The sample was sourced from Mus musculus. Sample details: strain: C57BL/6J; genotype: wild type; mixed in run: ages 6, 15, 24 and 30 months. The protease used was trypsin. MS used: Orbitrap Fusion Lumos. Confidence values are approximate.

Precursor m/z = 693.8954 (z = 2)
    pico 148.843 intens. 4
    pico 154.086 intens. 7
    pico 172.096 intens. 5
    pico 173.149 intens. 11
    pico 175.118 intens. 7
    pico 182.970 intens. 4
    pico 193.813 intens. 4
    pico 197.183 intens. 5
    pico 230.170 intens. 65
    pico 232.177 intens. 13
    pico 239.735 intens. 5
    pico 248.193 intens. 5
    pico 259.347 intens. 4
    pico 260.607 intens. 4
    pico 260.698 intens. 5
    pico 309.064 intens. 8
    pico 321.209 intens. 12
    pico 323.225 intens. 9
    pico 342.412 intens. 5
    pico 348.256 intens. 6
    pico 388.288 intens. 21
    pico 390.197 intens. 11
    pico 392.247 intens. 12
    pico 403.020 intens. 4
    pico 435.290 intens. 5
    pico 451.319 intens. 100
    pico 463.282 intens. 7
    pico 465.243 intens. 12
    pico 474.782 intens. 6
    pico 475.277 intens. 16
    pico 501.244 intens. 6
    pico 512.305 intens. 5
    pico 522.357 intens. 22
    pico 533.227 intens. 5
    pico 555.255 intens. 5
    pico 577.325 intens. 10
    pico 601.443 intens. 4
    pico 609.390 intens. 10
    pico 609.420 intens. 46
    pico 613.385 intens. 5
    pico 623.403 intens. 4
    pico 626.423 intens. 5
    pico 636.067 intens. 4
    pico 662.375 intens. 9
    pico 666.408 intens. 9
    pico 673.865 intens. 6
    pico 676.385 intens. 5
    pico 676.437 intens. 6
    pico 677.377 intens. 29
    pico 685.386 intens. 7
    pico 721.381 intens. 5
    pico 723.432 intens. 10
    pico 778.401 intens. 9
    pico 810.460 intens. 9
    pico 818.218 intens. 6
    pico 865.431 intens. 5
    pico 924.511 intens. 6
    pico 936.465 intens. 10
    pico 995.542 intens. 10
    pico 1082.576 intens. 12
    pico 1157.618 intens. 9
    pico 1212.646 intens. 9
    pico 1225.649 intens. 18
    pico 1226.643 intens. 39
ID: (+304.21)-SANSGGSAK(+304.21), 99%
PTMs: a TMTpro tag on the N-terminus and a TMTpro tag on K9; Molecular formula: C45[13C]14H101N13[15N]4O20; Theoretical neutral mass: 1385.7760 Da; Precursor error: +0.2 ppm; Protein match: Sodium/potassium-transporting ATPase subunit gamma (Fxyd2, Q04646); Residues: 9-17; Observed mass: 1385.776 Da
Interpreted peaks: b1 (392.247); a2 (435.290); y1 (451.319); b2 (463.282); y2 (522.357); b3 (577.325); y3 (609.390); y4 (666.408); p-NH3^2+ (685.386); b5 (721.381); y5 (723.432); b6 (778.401); y6 (810.460); b7 (865.431); y7 (924.511); b8 (936.465); y8 (995.542)